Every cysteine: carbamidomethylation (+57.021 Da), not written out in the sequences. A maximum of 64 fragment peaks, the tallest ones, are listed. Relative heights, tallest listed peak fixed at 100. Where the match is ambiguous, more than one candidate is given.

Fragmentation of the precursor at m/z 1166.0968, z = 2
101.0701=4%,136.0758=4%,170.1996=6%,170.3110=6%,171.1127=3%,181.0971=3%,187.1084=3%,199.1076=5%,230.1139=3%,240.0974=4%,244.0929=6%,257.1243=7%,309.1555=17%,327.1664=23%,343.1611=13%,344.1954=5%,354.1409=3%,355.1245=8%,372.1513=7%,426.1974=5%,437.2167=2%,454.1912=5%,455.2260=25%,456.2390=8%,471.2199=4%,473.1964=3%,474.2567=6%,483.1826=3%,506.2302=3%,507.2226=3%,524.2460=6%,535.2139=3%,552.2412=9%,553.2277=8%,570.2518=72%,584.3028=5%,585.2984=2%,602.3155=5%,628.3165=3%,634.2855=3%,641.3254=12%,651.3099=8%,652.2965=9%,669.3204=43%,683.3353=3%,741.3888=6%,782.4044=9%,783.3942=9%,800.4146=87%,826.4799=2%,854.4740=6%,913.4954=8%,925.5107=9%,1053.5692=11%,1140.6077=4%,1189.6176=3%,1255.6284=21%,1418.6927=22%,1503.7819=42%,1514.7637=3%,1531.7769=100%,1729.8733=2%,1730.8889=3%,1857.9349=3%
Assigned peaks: 474.26 = y4 | 602.32 = y5 +Q | 800.41 = y7 +PT | 913.50 = y8 +I | 343.16 = b3 +LND | 741.39 = b6 +LER | 854.47 = b7 +I | 925.51 = b8 +A | 1053.57 = b9 +Q | 1140.61 = b10 +S | 1255.63 = b11 +D | 628.32 = b11 2+ | 1418.69 = b12 +Y | 1531.78 = b13 +I | 1729.87 = b15 +PT | 1857.93 = b16 +Q | 584.30 = y5-H2O | 782.40 = y7-H2O | 783.39 = y7-NH3 | 826.48 = a7 | 1503.78 = a13 | 171.11 = int(PT-CO) | 181.10 = int(PT-H2O) | 199.11 = int(PT) | 230.11 = int(TQ) | 244.09 = int(QD) | 257.12 = int(QQ) | 309.16 = int(PTQ-H2O) | 327.17 = int(PTQ) | 372.15 = int(QQD) | 455.23 = int(PTQQ) | 471.22 = int(QQDV) | 473.20 = int(TQQD) | 570.25 = int(PTQQD) | 669.32 = int(PTQQDV) | 101.07 = imm. Q | 136.08 = imm. Y | 1730.89 = b15 M+1
Putative peptide: LNDLERIAQSDYIPTQQDVL (0.99)
Calculated mass: 2330.1754 Da | Explained intensity: 82% | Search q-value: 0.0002 | Protein match: Guanine nucleotide-binding protein G(i) subunit alpha-2 (GNAI2, P04899) | Location: 157-176 | Taxon: Homo sapiens

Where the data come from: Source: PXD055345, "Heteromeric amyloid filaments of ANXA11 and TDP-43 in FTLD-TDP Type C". Derived from Homo sapiens. Experimental condition: material: prefrontal cortex, sarkosyl-insoluble filament extract; clinical group: FTLD-TDP type C; extract: sarkosyl-insoluble, chymotrypsin digest; fraction: 3. The proteins underwent chymotrypsin digestion. Spectra were recorded on Q Exactive Plus using HCD fragmentation.